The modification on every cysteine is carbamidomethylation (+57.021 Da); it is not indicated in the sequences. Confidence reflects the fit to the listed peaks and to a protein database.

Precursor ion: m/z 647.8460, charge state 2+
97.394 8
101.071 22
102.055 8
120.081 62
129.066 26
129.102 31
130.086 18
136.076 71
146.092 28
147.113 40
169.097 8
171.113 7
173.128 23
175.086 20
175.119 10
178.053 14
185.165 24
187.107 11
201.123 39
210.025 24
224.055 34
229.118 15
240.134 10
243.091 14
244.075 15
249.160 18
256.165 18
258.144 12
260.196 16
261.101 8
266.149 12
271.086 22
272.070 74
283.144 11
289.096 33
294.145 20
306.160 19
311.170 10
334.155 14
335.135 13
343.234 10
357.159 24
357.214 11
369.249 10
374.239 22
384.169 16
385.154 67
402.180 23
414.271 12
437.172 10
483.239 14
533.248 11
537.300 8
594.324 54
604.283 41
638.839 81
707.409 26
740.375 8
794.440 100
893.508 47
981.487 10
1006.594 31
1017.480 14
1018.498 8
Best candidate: QCLVSLGYNLK 99%
Elemental formula: C57H95N15O17S | Calculated monoisotopic mass: 1293.6751 Da | Mass error: +1.8 ppm | Protein: Alpha-actinin (PLOB_00047588, A0ABN8PTB9) | Species: Porites lobata | Order not shown by the fragments: Q1-C2
Explained peaks: a1 at 101.071, y1-H2O at 129.102, y1-NH3 at 130.086, immonium Y at 136.076, y1 at 147.113, int. VS-H2O at 169.097, int. LG at 171.113, int. SL-CO at 173.128, int. VS at 187.107, int. SL at 201.123, int. SLG-H2O at 240.134, int. SLG at 258.144, y2 at 260.196, a2 at 261.101, b2-H2O at 271.086, b2-NH3 at 272.070, b2 at 289.096, int. GYN at 335.135, y3-NH3 at 357.214, y3 at 374.239, b3-H2O at 384.169, b3-NH3 at 385.154, b3 at 402.180, b4-H2O at 483.239, y4 at 537.300, y5 at 594.324, precursor-H2O^2+ at 638.839, y6 at 707.409, b7-H2O at 740.375, y7 at 794.440, y8 at 893.508, y9 at 1006.594, b9-H2O at 1017.480

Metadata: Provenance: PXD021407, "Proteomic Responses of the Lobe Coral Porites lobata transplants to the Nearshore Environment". Species of origin: Porites lobata. Coral host S9 fraction in 6 M urea, centrifuged to remove zooxanthellae; reduced, alkylated, trypsin-digested; nanoLC C18 (5-35% acetonitrile, 90 min) on Q Exactive, top-20 DDA, triplicate injections, QC every 5th injection. The sample: material: coral fragment; extract: host S9 post-mitochondrial protein fraction, tryptic digest. Cleaved with trypsin. Spectra from Q Exactive, fragmentation method HCD.